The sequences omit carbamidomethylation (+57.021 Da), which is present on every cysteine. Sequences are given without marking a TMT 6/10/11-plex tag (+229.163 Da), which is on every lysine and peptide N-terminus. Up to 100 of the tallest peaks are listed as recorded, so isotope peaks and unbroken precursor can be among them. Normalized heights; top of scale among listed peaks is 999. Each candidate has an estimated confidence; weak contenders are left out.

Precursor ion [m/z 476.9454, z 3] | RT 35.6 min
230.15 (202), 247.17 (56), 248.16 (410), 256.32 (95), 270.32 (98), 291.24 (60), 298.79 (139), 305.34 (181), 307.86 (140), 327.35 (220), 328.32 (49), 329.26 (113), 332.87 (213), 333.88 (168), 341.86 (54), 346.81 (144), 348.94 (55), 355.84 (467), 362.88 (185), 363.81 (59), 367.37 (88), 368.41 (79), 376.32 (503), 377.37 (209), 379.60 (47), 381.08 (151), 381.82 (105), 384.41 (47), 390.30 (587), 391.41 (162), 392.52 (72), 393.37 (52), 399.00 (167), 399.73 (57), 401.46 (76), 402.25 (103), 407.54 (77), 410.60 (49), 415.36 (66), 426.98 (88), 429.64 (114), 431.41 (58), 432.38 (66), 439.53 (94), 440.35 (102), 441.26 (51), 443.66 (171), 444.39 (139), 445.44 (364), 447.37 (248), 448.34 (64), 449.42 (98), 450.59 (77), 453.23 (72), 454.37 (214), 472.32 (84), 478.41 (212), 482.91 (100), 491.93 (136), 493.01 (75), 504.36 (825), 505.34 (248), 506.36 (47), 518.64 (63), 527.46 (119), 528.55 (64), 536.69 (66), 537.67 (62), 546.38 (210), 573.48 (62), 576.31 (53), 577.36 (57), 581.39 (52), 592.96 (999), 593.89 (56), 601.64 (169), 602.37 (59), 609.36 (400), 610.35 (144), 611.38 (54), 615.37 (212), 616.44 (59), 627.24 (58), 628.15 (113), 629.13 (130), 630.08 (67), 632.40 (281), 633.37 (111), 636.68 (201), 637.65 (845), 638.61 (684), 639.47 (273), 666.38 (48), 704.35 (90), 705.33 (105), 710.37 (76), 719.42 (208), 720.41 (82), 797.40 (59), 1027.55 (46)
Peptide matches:
  VE(me)HTSQGAK (90%)
Modified residues: methylation on E2
Elemental formula: C56[13C]8H107N15[15N]2O19
Monoisotopic mass: 1427.8138 Da
Matched intensity: 37%
Residues whose order the peaks leave open: none
Annotated peaks:
* 305.34 = b3++
* 329.26 = b1
* 346.81 = b4-H2O++
* 355.84 = b4++
* 376.32 = y1
* 390.30 = b5-H2O++
* 444.39 = a2
* 447.37 = y2
* 448.34 = y2 M+1
* 454.37 = b6-H2O++ or b2-H2O
* 472.32 = b2
* 482.91 = b7-H2O++
* 491.93 = b7++
* 504.36 = y3
* 505.34 = y3 M+1
* 527.46 = b8++
* 581.39 = a3
* 609.36 = b3
* 610.35 = b3 M+1
* 615.37 = y4-NH3
* 616.44 = y4-NH3 M+1
* 632.40 = y4
* 633.37 = y4 M+1
* 710.37 = b4
* 719.42 = y5
* 720.41 = y5 M+1
* 797.40 = b5

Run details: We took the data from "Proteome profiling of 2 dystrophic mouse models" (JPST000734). Sample species: Mus musculus. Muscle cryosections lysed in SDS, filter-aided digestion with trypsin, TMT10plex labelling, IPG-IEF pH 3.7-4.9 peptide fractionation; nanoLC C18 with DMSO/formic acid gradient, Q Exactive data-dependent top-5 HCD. Sample conditions: strain: C57BL/6 background; material: tibialis anterior muscle; health: mixed: healthy and Duchenne muscular dystrophy models; time: 16 weeks of age; multiplexed genotypes: wild type, mdx, mdx52 (3 mice each). Proteolysis was carried out with trypsin. The measurements used Q Exactive as the mass spectrometer and CID for fragmentation. The fragment scans are low resolution (about ±0.5 m/z).